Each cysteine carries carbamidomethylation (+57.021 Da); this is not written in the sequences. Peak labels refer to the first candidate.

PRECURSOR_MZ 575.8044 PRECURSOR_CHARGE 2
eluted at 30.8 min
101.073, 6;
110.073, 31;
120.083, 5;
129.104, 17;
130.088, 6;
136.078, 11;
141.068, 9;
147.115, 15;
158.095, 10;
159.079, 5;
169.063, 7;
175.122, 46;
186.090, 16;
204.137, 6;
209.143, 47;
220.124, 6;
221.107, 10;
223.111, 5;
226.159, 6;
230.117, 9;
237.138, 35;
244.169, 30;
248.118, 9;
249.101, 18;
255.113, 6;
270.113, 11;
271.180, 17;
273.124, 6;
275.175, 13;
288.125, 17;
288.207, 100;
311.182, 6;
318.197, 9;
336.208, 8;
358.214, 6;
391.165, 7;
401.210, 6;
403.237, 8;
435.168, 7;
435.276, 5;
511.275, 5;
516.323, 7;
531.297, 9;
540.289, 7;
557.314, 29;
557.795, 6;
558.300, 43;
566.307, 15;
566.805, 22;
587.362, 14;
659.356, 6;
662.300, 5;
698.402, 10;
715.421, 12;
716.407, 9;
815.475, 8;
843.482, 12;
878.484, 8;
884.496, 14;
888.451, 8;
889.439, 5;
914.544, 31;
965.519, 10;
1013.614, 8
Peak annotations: y1 +K (147.115), y2 +G (204.137), y3 +A (275.175), y4 +Q (403.237), y5 +L (516.323), y6 +A (587.362), y7 +Q (715.421), y7++ (358.214), y8 +Y (878.484), y9 +S (965.519), y10++ +N (540.289), b2 +AN (186.090), b3 +S (273.124), y1-H2O (129.104), y1-NH3 (130.088), b2-NH3 (169.063), b3-H2O (255.113), a2 (158.095), prec-H2O++ (566.805), Q immonium (101.073), Y immonium (136.078)
Ranking:
1) ANSYQALQAGK (almost certain, 99%)
Modified residues: none
Molecular formula: C49H79N15O17
Theoretical neutral mass: 1149.5778 Da
Backbone bonds with an ion: 10 of 10
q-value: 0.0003
Measured neutral mass: 1149.594 Da
Residues whose order the peaks leave open: none

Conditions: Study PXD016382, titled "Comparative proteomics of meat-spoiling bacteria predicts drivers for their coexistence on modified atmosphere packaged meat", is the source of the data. Experimental condition: material: bacterial cells; medium: meat simulation medium; time: exponential growth phase. Proteolysis was carried out with trypsin. Instrument: Q Exactive HF-X; fragmentation: HCD.